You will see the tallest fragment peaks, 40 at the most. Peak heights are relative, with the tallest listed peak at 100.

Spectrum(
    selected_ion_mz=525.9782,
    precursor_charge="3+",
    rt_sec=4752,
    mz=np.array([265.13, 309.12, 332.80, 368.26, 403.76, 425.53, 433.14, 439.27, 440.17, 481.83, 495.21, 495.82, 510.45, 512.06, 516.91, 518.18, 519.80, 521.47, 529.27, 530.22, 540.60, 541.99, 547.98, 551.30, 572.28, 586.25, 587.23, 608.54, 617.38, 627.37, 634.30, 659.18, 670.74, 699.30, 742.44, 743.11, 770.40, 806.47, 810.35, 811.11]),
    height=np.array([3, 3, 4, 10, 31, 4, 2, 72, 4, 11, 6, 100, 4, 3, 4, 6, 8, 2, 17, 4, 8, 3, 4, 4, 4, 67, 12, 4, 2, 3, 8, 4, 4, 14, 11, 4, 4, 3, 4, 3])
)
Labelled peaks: y5 = 529.27, y5^2+ = 265.13, y6 +G = 586.25, y7 +L = 699.30, y8 +A = 770.40, b3 +[TMT6plex]-AHL = 551.30, b5^2+ +LA = 368.26, b6 +A = 806.47, b6^2+ = 403.76, b7^2+ +A = 439.27, b8^2+ +L = 495.82, y5 isotope = 530.22, y6 isotope = 587.23
Best match: [TMT6plex]-AHLLAAALGPAGER (0.99)
Modified residues: a TMT 6/10/11-plex tag on the N-terminus; Chemical formula: C67[13C]4H119N20[15N]O19; Monoisotopic mass: 1574.9096 Da; Explained intensity: 73%; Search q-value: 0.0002; Protein match: Kelch repeat and BTB domain-containing protein 11 (KBTBD11, O94819); Residues: 294-307

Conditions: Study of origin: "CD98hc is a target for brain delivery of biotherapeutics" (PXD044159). Derived from Homo sapiens. The study engineers an Fc-based transport vehicle binding CD98hc (SLC3A2) to carry antibodies across the blood-brain barrier, and characterises its kinetics and biodistribution in knock-in mice and cynomolgus monkeys. These runs are TMT-multiplexed proteomics of isolated brain vessels (capillaries), likely used to profile membrane transporter targets such as CD98hc at the blood-brain barrier. The runs are two TMT sets, each split into 8 high-pH fractions. Digest: trypsin. Spectra from Orbitrap Fusion, fragmentation method CID. Fragment tolerance: 0.5 m/z.